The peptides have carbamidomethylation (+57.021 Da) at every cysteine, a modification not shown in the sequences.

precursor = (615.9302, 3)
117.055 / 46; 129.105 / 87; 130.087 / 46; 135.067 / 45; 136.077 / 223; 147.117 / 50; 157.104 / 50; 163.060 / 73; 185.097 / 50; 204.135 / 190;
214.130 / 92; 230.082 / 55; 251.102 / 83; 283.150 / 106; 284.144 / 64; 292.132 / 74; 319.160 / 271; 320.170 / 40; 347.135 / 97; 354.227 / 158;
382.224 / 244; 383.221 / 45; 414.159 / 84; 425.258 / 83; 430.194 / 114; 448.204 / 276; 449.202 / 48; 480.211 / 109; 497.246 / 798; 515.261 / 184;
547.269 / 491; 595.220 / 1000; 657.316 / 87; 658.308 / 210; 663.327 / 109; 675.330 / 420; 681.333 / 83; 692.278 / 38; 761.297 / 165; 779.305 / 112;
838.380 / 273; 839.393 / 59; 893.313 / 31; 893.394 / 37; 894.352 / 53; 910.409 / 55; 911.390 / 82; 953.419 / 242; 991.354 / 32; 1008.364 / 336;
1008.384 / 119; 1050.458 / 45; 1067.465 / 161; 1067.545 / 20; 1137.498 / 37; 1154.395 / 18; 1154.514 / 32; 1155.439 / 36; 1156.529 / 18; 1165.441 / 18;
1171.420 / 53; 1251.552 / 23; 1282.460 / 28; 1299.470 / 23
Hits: {"RGS(ph)VDPSNDYQVEDGK": 0.90}
PTMs: phosphorylation on S3
Error: +5.9 ppm
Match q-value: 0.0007
Precursor neutral mass: 1844.769 Da
Peaks accounted for: y1-17 (130.087); imm Y (136.077); y2 (204.135); b2 (214.130); b3-98 (283.150); y3 (319.160); b4-98 (382.224); int. DPSN (414.159); y4-18 (430.194); y4 (448.204); b5-98 (497.246); y5 (547.269); b5 (595.220); y6-18 (657.316); y6-17 (658.308); y6 (675.330); b7-98 (681.333); b6 (692.278); b7-18 (761.297); b7 (779.305); y7 (838.380); b9-98 (910.409); y8 (953.419); b9-17 (991.354); b9 (1008.384); y9-17 (1050.458); y9 (1067.465); b10-17 (1154.395); y10 (1154.514); b10 (1171.420); y11 (1251.552); b11-17 (1282.460)

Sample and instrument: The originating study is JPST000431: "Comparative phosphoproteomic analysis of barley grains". Conditions of this sample: organism: Hordeum vulgare; material: seed embryo; extract: phosphopeptide enrichment (HAMMOC). Protein digestion was performed with trypsin. Instrument = TripleTOF 5600.